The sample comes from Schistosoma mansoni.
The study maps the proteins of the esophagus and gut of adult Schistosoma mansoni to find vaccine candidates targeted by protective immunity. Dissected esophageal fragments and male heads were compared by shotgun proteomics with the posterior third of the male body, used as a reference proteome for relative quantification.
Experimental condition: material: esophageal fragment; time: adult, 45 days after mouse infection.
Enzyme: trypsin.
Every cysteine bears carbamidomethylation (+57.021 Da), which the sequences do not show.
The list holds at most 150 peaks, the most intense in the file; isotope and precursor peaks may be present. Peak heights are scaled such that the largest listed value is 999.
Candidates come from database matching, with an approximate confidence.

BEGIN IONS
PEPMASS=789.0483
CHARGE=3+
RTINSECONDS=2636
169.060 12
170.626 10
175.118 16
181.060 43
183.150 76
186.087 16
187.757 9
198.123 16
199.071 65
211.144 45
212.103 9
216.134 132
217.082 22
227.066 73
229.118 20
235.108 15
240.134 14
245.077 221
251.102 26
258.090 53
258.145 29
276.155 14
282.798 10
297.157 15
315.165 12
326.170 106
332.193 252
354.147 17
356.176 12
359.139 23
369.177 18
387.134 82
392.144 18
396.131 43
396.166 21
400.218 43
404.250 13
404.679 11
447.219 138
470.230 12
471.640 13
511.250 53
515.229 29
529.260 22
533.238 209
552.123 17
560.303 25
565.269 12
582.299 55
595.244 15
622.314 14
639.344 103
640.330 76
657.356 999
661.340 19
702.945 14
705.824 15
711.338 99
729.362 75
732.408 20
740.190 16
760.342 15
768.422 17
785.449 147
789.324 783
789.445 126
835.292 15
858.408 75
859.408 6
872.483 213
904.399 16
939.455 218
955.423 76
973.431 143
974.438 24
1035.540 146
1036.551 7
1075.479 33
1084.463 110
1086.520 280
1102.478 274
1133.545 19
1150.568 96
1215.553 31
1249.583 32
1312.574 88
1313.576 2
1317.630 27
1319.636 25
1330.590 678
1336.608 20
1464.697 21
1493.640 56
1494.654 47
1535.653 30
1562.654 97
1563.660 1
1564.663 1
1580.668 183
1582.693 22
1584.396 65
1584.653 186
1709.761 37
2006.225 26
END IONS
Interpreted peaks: 332.193: y3 +GQK, 447.219: y4 +D, 560.303: y5 +I, 657.356: y6 +P, 785.449: y7 +K, 872.483: y8 +S, 1035.540: y9 +Y, 1150.568: y10 +D, 245.077: b2 +ED, 392.144: b3 +F, 858.408: b7, 973.431: b8 +D, 1102.478: b9 +E, 1215.553: b10 +L, 1330.590: b11 +D, 1493.640: b12 +Y, 1580.668: b13 +S, 258.145: y2-NH3, 315.165: y3-NH3, 639.344: y6-H2O, 640.330: y6-NH3, 768.422: y7-NH3, 1133.545: y10-NH3, 227.066: b2-H2O, 955.423: b8-H2O, 1084.463: b9-H2O, 1312.574: b11-H2O, 1562.654: b13-H2O, 217.082: a2, 183.150: internal PI-CO, 186.087: internal GQ, 198.123: internal SK-H2O, 211.144: internal PI, 212.103: internal PN, 216.134: internal SK, 229.118: internal LD, 251.102: internal YS, 326.170: internal PID, 511.250: internal PIDGQ, 582.299: internal PNRVD, 711.338: internal PNRVDE, 859.408: b7 iso1, 974.438: b8 iso1, 1036.551: y9 iso1, 1313.576: b11-H2O iso1, 1494.654: b12 iso1, 1563.660: b13-H2O iso1, 1564.663: b13-H2O iso2
Putative IDs:
1. EDFPNRVDELDYSKPIDGQK	99%
Modifications: none; Elemental formula: C103H157N27O37; Explained intensity: 63%; Bonds covered: 13 of 19; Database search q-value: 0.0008; Source protein: Succinate dehydrogenase [ubiquinone] flavoprotein subunit, mitochondrial (G4LY63); Species: Schistosoma mansoni